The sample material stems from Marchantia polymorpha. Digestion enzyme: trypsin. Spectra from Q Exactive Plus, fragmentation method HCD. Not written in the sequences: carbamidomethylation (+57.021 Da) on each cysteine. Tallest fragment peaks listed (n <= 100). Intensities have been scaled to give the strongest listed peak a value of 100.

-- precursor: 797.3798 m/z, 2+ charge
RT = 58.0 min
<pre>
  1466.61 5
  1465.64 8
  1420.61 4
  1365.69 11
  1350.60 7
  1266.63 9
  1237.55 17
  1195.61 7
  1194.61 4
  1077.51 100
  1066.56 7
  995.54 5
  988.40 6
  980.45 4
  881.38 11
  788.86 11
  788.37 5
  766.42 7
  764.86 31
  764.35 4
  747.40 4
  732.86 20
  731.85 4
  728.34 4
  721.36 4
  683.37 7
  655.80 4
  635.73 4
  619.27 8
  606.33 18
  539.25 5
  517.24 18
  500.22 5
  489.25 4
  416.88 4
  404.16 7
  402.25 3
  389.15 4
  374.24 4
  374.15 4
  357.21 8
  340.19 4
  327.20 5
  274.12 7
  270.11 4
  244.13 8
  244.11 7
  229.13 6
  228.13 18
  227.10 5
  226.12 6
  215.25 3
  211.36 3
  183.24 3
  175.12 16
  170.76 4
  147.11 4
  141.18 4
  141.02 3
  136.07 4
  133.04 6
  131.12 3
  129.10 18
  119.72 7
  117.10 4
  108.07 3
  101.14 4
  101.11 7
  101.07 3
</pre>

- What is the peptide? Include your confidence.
  KDLCPVCDGAGFVR [0.99]

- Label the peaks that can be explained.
  101.11 [a1], 133.04 [immonium C(cam)], 175.12 [y1], 226.12 [b2-18], 227.10 [b2-17], 244.13 [b2], 274.12 [LC internal], 340.19 [b3-17], 357.21 [b3], 389.15 [DLC internal], 489.25 [a4], 500.22 [b4-17], 517.24 [b4], 539.25 [y10(2+)], 606.33 [y6], 619.27 [y11(2+)], 721.36 [y7], 788.37 [precursor-18(2+)], 788.86 [precursor-17(2+)], 881.38 [y8], 980.45 [y9], 1077.51 [y10], 1237.55 [y11], 1465.64 [y13]

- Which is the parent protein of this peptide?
  Uncharacterized protein (AXG93_942s1090, A0A176WEB0), residues 89 to 102.

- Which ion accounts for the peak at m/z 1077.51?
  m/z 1077.51, ion y10, the last 10 residues (PVCDGAGFVR), charge 1+.

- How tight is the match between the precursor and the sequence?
  Using the theoretical m/z of 797.3792, one obtains an error of +0.7 ppm.